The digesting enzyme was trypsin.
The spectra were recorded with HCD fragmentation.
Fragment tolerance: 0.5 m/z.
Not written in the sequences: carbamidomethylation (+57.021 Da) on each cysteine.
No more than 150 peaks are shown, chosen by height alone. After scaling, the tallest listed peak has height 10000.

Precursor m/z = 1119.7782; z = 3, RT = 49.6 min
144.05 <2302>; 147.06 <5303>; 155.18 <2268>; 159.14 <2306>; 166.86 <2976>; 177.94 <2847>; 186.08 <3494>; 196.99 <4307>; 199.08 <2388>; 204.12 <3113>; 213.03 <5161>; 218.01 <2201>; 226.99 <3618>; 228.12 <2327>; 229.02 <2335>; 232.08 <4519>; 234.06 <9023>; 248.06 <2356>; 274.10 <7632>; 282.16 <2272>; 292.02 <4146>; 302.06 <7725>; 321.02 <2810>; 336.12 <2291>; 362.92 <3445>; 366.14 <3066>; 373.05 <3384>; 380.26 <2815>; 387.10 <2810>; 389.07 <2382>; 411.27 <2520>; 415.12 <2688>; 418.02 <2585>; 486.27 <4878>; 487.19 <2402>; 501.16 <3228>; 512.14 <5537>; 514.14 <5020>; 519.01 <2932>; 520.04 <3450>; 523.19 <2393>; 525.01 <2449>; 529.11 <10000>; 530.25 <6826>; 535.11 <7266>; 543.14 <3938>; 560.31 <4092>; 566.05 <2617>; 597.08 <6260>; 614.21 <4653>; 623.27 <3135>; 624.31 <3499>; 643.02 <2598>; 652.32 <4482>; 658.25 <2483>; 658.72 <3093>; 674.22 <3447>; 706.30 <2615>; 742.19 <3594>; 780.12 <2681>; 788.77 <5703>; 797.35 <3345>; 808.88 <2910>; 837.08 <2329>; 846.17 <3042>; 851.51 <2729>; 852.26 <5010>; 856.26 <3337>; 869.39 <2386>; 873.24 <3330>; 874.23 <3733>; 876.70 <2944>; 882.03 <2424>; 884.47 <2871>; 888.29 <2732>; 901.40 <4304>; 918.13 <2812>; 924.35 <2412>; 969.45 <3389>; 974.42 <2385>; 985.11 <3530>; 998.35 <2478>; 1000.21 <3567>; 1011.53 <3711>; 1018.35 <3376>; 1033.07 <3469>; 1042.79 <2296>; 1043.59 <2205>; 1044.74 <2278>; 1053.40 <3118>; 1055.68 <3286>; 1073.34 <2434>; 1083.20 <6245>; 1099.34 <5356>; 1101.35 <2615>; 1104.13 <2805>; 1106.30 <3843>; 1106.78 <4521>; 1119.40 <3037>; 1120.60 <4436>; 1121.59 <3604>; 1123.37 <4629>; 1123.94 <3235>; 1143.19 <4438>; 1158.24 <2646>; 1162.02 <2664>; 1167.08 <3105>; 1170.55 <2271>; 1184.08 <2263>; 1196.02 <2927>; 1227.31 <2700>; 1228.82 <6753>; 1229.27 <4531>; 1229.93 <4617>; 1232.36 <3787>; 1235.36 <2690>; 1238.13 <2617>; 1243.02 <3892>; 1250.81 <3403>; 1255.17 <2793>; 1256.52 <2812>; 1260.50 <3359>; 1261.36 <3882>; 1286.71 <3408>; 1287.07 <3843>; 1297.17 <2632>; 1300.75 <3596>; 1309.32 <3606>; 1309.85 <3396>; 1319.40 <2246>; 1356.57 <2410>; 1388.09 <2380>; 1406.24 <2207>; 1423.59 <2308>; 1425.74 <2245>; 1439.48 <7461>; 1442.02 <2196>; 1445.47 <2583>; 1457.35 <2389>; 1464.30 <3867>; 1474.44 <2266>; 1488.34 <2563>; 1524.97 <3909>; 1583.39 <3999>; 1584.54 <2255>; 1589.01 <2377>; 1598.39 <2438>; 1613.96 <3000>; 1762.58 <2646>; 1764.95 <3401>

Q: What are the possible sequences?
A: KVDADLVCPDFCCGHCYNQYCCSDVSK - 0.99

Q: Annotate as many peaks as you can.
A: y1 (147.06), y2 (234.06), b5 (529.11), y5 (535.11), b15^2 or b21^3 (888.29), b8 (901.40), y15^2 (969.45), b9 (998.35), y8 (1018.35), b18^2 (1106.78), y17^2 (1123.37), b19^2 (1170.55), y19^2 (1228.82), y10 or b11 (1260.50), y20^2 (1309.32), y11 (1423.59), y12 (1583.39), y12+i (1584.54)

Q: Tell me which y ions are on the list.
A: y1, y2, y5, y8, y11, y12, y15, y17, y19 and y20.

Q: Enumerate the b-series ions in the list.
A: b5, b8, b9, b18 and b19.